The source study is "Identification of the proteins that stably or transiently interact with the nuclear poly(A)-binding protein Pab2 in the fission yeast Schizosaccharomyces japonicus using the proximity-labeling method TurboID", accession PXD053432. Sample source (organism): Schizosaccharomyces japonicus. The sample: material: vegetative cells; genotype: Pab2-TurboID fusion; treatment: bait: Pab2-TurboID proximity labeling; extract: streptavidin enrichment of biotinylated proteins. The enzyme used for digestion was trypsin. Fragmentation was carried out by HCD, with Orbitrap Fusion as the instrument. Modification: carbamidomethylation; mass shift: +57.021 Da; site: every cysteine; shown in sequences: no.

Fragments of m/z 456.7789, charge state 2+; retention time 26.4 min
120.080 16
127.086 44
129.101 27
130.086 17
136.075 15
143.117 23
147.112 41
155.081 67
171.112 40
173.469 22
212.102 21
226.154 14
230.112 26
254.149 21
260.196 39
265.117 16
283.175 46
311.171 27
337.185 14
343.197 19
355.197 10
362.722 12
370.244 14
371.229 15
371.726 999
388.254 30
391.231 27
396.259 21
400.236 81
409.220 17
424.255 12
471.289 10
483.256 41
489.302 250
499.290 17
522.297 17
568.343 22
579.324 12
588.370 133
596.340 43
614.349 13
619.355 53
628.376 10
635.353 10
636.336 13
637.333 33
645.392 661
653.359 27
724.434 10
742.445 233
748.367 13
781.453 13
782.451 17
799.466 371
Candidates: {"LGPGVTQLK": "99%"}
Modifications: none | Monoisotopic mass: 911.5440 Da | Precursor mass error: -0.8 ppm | Share of listed intensity explained: 90% | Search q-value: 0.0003 | Species: Schizosaccharomyces japonicus | Observed mass: 911.543 Da
Fragment ions: 127.086 [int(GP-CO)], 129.101 [y1-H2O+], 130.086 [y1-NH3+], 143.117 [a2+], 147.112 [y1+], 155.081 [int(GP)], 171.112 [b2+], 212.102 [int(GPG)], 230.112 [int(TQ)], 254.149 [int(PGV)], 260.196 [y2+], 311.171 [int(GPGV)], 343.197 [int(TQL)], 355.197 [int(PGVT)], 362.722 [y7-H2O++], 370.244 [y3-H2O+], 371.229 [y3-NH3+], 371.726 [y7++], 388.254 [y3+], 391.231 [y8-H2O++], 396.259 [a5+], 400.236 [y8++], 424.255 [b5+], 471.289 [y4-H2O+], 483.256 [int(PGVTQ)], 489.302 [y4+], 588.370 [y5+], 596.340 [int(PGVTQL)], 635.353 [b7-H2O+], 636.336 [b7-NH3+], 645.392 [y6+], 653.359 [b7+], 724.434 [y7-H2O+], 742.445 [y7+], 781.453 [y8-H2O+], 799.466 [y8+]